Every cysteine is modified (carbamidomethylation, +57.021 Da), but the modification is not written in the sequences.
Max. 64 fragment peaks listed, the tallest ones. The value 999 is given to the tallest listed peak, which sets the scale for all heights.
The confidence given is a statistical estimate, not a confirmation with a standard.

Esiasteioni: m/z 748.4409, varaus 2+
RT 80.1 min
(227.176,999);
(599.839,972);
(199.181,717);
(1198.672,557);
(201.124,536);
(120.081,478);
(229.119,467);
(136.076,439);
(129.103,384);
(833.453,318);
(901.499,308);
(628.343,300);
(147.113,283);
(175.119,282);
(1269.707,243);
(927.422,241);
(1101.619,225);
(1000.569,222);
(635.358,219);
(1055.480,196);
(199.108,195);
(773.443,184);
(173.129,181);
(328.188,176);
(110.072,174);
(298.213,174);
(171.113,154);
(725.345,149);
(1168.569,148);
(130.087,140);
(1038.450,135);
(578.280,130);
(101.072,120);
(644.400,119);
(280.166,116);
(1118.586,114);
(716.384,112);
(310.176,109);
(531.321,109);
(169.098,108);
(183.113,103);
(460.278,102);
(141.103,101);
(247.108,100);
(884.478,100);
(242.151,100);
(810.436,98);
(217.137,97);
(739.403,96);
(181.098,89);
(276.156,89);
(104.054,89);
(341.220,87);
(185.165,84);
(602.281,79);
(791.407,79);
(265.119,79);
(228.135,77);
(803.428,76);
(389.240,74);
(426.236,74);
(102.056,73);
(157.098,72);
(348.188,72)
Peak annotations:
  147.11 y1 +K
  276.16 y2 +E
  389.24 y3 +L
  460.28 y4 +A
  644.40 y6 +LA
  773.44 y7 +E
  901.50 y8 +Q
  1000.57 y9 +V
  1101.62 y10 +T
  1198.67 y11 +P
  599.84 y11(2+)
  1269.71 y12 +A
  635.36 y12(2+)
  227.18 b2 +IL
  298.21 b3 +A
  129.10 y1-18
  130.09 y1-17
  884.48 y8-17
  199.18 a2
  141.10 AP-28 internal
  169.10 AP internal
  171.11 PT-28 internal
  173.13 TV-28 internal
  181.10 PT-18 internal
  183.11 TV-18 internal
  199.11 PT internal
  201.12 TV internal
  228.14 VQ internal
  426.24 PTVQ internal
  101.07 Imm-Q
  102.06 Imm-E
Suggested sequence: ILAPTVQELAALEK (very strong)
PTMs: none | Matched intensity: 59% | Bonds covered: 11 of 13 | Protein: ATP-dependent RNA helicase DDX1 (DDX1, Q92499) | Taxon: Homo sapiens | Precursor neutral mass: 1494.867 Da

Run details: Sample organism: Homo sapiens. Recorded for this sample: material: kidney tissue; method: LC-MS/MS, Q Exactive HF. Note that fragmentation was by HCD.